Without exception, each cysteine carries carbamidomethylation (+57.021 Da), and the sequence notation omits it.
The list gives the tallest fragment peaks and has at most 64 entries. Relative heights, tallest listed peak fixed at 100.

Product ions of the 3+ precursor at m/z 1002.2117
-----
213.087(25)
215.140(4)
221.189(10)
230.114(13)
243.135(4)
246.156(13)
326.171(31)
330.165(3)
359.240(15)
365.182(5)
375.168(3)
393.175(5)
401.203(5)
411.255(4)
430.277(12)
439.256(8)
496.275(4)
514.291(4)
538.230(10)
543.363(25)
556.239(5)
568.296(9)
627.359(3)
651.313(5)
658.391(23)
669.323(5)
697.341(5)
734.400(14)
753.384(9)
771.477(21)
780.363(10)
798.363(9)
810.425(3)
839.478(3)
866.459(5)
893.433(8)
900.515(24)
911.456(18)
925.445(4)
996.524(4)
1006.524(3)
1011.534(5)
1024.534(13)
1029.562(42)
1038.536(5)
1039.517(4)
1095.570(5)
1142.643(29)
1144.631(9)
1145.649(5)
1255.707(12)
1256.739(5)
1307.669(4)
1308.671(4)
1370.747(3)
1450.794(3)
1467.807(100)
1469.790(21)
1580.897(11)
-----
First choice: SAAYYLELIATEVLPDLLEELDLALAR
Confidence: 99%
PTMs: none; Monoisotopic mass: 3003.6056 Da; Share of listed intensity explained: 86%
Annotation:
213.087: PD internal
215.140: LE-CO internal
230.114: b3
243.135: LE internal
246.156: y2
326.171: LPD internal
330.165: TEV internal
359.240: y3
365.182: a4
375.168: b4-H2O
393.175: b4
401.203: ATEV internal
430.277: y4
439.256: EVLP internal
538.230: b5-H2O
543.363: y5
556.239: b5
568.296: PDLLE internal
651.313: b6-H2O
658.391: y6
669.323: b6
697.341: PDLLEE internal
734.400: y13++
771.477: y7
780.363: b7-H2O
798.363: b7
893.433: b8-H2O
900.515: y8
911.456: b8
996.524: prec-NH3+++
1006.524: b9-H2O
1011.534: y9-H2O
1024.534: b9
1029.562: y9
1095.570: b10
1142.643: y10
1255.707: y11
1307.669: b12-H2O
1308.671: b12-H2O iso1
1370.747: y12
1450.794: y13-NH3
1467.807: y13
1580.897: y14

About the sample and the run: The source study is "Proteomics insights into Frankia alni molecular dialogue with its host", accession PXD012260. The sample was sourced from Frankia alni ACN14a. The digesting enzyme was trypsin. Acquisition instrument: Q Exactive.